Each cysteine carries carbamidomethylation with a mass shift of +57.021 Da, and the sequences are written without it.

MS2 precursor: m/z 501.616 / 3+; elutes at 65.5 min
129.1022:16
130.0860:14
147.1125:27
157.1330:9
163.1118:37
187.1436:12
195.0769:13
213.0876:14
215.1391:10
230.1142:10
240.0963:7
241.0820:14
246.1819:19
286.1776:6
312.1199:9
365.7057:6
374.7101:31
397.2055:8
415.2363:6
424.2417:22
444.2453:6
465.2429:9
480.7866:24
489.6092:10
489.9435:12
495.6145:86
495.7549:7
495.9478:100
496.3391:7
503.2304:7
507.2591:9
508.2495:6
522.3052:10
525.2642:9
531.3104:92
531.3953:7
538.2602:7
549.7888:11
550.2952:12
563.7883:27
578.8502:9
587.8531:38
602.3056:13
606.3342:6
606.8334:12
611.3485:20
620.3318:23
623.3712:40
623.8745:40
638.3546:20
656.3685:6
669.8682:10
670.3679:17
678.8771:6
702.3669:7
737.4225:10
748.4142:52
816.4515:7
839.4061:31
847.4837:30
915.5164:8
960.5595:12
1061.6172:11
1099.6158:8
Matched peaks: 129.10 is y1-H2O+ | 130.09 is y1-NH3+ | 147.11 is y1+ | 187.14 is int LT-CO | 215.14 is int LT | 230.11 is a2+ | 240.10 is b2-H2O+ | 241.08 is b2-NH3+ | 246.18 is y2+ | 286.18 is int ALT | 312.12 is b3-NH3+ | 365.71 is y6-H2O++ | 374.71 is y6++ | 415.24 is y7-H2O++ | 424.24 is y7++ | 480.79 is y8++ | 495.61 is precursor-H2O+++ | 495.75 is b9-NH3++ | 495.95 is precursor-NH3+++ | 522.31 is y9-H2O++ | 525.26 is b5-H2O+ | 531.31 is y9++ | 563.79 is b10-H2O++ | 578.85 is y10-H2O++ | 587.85 is y10++ | 611.35 is y5+ | 620.33 is b11-H2O++ | 623.37 is y11++ | 623.87 is y11++ M+1 | 638.35 is b6-H2O+ | 656.37 is b6+ | 669.87 is b12-H2O++ | 678.88 is b12++ | 737.42 is b7-H2O+ | 748.41 is y6+ | 847.48 is y7+ | 960.56 is y8+ | 1061.62 is y9+
Best hit: QEALTLVHDHLVK
Assignment confidence: confident
PTMs: none | Elemental formula: C67H111N19O20 | Monoisotopic mass: 1501.8253 Da | Intensity explained: 75% | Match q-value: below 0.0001 | Protein: Putative ABC transporter-binding protein (FEAC_27220, A0A0D8FQH5) | Location: 191-203 | Measured neutral mass: 1501.826 Da

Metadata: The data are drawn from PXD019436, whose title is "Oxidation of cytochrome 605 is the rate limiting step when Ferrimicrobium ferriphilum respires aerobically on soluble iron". Organism(s): Ferrimicrobium acidiphilum DSM 19497. Sample details: strain: DSM 19497; material: cells. The peptides come from proteins digested with trypsin. Spectra from Orbitrap Fusion, fragmentation method HCD.